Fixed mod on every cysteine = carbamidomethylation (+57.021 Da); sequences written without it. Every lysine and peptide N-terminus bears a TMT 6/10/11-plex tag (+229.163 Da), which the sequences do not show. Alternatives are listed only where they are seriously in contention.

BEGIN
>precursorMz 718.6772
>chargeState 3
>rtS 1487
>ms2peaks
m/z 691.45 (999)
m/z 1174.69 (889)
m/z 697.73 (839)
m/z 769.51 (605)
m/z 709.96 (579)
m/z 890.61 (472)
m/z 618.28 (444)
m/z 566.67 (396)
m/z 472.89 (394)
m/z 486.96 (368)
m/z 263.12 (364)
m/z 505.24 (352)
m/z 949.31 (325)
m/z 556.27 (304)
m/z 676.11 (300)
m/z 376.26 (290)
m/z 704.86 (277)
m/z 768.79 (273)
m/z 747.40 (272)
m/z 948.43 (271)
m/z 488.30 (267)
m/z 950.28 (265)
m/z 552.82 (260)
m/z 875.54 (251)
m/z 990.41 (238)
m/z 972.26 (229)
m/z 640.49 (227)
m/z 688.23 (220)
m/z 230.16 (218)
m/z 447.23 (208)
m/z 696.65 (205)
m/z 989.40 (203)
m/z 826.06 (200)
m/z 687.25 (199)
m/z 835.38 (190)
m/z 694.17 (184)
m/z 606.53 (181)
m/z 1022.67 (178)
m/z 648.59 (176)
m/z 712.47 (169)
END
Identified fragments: 376.26 y1 | 486.96 b6++ | 488.30 y2-NH3 | 505.24 y2 | 566.67 b7++ | 618.28 b3 or y3 | 640.49 b8++ | 747.40 y4 | 768.79 b10++ or y10++ | 835.38 b5 | 875.54 y5 | 972.26 b6 | 1022.67 y6
Peptide: DLCCGHCFQELEK
Estimated probability: 0.99
Runners-up: nothing close
PTMs: only the fixed ones; Elemental formula: C85[13C]8H146N22[15N]2O28S3; Monoisotopic mass: 2153.0110 Da; Bond coverage: 7 of 12; Order not fixed by the main ion series: D1-G5, E10-L11

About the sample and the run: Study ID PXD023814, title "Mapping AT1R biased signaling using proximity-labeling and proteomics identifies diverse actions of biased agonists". Sample: Homo sapiens. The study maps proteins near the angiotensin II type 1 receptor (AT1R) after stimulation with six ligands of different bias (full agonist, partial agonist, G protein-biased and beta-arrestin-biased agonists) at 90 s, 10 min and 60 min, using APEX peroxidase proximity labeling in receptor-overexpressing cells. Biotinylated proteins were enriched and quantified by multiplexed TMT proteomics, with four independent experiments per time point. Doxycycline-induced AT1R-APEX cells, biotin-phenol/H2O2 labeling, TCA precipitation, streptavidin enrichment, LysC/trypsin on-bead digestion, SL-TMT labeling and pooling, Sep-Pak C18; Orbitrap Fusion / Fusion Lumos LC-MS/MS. Recorded for this sample: material: cells (streptavidin-enriched proximity-labeled proteins); genotype: doxycycline-inducible AT1R-APEX overexpression; extract: biotin-streptavidin enrichment; method: TMT multiplexed labeling, Orbitrap. Protease for the digest: trypsin. The peptide ions were fragmented by CID. The fragment scans are low resolution (about ±0.5 m/z).